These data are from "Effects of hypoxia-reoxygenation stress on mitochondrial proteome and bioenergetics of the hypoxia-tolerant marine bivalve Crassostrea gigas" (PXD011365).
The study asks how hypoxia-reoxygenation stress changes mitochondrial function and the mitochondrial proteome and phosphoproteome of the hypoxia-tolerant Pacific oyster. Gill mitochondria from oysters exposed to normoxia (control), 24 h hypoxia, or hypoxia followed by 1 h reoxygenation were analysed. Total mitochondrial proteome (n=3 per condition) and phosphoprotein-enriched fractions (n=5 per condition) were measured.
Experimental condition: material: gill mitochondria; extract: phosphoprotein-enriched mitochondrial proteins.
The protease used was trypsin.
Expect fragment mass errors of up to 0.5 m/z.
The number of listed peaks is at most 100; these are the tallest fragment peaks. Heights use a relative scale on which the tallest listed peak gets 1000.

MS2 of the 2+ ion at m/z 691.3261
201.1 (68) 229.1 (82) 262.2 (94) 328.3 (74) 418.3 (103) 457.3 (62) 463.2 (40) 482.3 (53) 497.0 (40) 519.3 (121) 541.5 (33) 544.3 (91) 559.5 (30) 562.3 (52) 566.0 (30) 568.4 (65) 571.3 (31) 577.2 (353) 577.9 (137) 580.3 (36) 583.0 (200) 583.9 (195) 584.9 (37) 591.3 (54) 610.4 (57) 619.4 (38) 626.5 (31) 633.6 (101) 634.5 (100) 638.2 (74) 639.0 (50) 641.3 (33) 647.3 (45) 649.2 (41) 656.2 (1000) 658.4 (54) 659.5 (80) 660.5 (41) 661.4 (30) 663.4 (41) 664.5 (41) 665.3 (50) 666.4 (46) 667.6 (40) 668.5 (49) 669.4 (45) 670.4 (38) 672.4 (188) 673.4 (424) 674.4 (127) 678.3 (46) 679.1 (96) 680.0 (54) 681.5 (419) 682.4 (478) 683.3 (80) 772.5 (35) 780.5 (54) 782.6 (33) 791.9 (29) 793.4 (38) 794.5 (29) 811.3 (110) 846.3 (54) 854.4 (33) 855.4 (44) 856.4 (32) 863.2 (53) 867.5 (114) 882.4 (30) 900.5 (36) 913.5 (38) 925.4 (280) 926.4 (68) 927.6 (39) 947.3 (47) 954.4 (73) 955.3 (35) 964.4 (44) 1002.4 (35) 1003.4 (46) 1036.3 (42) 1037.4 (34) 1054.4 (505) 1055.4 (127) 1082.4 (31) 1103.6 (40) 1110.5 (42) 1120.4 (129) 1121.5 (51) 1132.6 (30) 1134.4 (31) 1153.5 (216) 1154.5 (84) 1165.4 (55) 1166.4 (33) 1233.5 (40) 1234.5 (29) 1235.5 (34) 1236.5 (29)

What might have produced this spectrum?
DLVENEYTGVDK
P(correct): 99%
Alternatives: none in contention

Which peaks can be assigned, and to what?
1054.4 (y9), 577.2 (y10^2+), 925.4 (y8), 1153.5 (y10), 1120.4 (b10), 1055.4 (y9 iso1), 519.3 (y5), 811.3 (y7), 418.3 (y4), 262.2 (y2), 1154.5 (y10 iso1), 229.1 (b2), 328.3 (b3), 201.1 (a2), 926.4 (y8 iso1), 457.3 (b4), 846.3 (b7-NH3), 1121.5 (b10 iso1), 665.3 (y6-NH3), 947.3 (b8-NH3), 1003.4 (b9-H2O), 964.4 (b8), 1103.6 (b10-NH3), 793.4 (y7-H2O), 1235.5 (b11), 571.3 (b5), 1236.5 (b11 iso1)

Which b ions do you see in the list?
b2, b3, b4, b5, b8, b10 and b11.

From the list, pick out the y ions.
y2, y4, y5, y7, y8, y9 and y10.

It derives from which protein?
Neural proliferation differentiation and control protein 1 (A0A8W8KVE8), residues 51 to 62 (other genes whose proteins hold it: 1).

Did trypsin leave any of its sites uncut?
None.